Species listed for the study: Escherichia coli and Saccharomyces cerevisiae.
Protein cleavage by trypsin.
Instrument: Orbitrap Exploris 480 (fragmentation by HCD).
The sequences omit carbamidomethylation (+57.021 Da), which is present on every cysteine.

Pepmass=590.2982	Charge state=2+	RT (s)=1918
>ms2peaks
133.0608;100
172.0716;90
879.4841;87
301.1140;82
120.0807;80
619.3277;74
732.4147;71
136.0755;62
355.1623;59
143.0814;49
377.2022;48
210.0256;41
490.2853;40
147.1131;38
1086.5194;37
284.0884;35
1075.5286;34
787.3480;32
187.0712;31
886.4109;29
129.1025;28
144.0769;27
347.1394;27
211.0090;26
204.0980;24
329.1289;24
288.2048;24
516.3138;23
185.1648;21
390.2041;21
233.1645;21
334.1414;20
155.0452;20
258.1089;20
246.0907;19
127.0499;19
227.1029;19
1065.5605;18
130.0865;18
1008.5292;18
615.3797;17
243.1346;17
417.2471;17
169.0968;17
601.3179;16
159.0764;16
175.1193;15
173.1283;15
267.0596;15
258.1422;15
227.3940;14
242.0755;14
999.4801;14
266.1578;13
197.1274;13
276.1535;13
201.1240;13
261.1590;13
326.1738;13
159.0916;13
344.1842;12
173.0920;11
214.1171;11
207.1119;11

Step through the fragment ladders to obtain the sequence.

Converting the precursor at m/z 590.2982 (2+) to neutral mass gives 1178.582 Da.

From a start of water plus a proton (19.018), the y ions read from the C-terminal end:
y1 147.1131: +128.0953 = K
y2 276.1535: +129.0404 = E
y3 377.2022: +101.0487 = T
y4 490.2853: +113.0831 = L/I
y5 619.3277: +129.0424 = E
y6 732.4147: +113.0870 = L/I
y7 879.4841: +147.0694 = F
y8 1008.5292: +129.0451 = E
y9 1065.5605: +57.0313 = G
MH+ minus the last y ion: 114.03 = N

From a start of one proton (1.007), the b ions read from the N-terminal end:
b2 172.0716: +171.0643 = a gap that could be G + N
b3 301.1140: +129.0424 = E

Sequence matched: NGEFIEITEK (theoretical mass 1178.582 Da). Caveat: nothing in these steps tells L from I.

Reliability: very high
Ions assigned: 120.0807: Imm-F, 129.1025: y1-H2O, 130.0865: y1-NH3, 144.0769: a2, 147.1131: y1, 155.0452: b2-NH3, 159.0764: internal GE-CO, 172.0716: b2, 187.0712: internal GE, 233.1645: internal FI-CO, 243.1346: internal IE, 258.1422: y2-H2O, 261.1590: internal FI, 276.1535: y2, 284.0884: b3-NH3, 301.1140: b3, 326.1738: internal EIT-H2O, 334.1414: internal GEF, 344.1842: internal EIT, 377.2022: y3, 390.2041: internal EFI, 490.2853: y4, 601.3179: y5-H2O, 619.3277: y5, 732.4147: y6, 879.4841: y7, 1008.5292: y8, 1065.5605: y9